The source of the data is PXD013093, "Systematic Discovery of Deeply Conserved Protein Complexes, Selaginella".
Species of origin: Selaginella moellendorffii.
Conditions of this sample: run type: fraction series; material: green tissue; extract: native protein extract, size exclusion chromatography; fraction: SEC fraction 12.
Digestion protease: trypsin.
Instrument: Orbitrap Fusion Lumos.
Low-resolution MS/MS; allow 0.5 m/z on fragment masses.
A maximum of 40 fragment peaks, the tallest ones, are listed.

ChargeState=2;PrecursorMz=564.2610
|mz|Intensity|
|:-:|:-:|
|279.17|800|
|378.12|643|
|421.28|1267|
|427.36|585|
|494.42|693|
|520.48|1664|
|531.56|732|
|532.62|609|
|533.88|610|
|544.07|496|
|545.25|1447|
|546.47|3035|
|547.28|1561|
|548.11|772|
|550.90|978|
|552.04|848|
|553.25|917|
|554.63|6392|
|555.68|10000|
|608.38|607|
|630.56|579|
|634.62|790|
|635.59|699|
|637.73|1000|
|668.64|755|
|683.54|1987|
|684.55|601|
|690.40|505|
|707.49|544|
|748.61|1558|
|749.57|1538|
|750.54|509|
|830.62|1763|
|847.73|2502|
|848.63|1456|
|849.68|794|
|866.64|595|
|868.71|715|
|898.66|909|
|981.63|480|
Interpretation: DNSQYVVM(ox)R
Estimated probability: 0.98
PTMs: oxidation on M8
Chemical formula: C46H74N14O17S
Calculated mass: 1126.5077 Da
Error: -0.2 ppm
Share of listed intensity explained: 34%
Bond coverage: 4 of 8
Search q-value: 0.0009
Fragment ions: {"421.28": "y(3)", "427.36": "b(4)-H2O", "520.48": "y(4)", "555.68": "parent-H2O++", "608.38": "b(5)", "683.54": "y(5)", "684.55": "y(5) isotope", "690.40": "b(6)-NH3", "707.49": "b(6)", "898.66": "y(7)"}